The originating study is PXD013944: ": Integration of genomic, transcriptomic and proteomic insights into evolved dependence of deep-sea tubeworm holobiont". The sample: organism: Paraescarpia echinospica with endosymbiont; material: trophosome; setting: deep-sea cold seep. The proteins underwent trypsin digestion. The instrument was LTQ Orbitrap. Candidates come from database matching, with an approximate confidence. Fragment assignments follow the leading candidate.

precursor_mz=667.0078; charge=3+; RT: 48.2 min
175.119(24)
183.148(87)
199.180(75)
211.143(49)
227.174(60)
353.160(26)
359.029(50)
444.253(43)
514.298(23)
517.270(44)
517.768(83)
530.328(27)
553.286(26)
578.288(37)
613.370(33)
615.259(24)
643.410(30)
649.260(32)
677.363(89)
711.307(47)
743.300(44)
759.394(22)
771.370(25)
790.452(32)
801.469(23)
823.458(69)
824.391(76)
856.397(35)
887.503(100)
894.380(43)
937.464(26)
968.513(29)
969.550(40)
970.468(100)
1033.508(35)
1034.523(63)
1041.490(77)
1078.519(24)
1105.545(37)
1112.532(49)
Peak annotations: 578.288: y5, 677.363: y6 +V, 790.452: y7 +I, 887.503: y8 +P, 444.253: y8^2, 615.259: b6, 743.300: b7 +Q, 856.397: b8 +L, 1041.490: b11 +GGA, 1112.532: b12 +A, 514.298: y5-64, 613.370: y6-64
Assignment: DSFGHAQLGGAAPIVANM(ox)VK (probable)
PTMs: oxidation on M18 | Elemental formula: C87H139N25O27S | Precursor mass error: +1.1 ppm | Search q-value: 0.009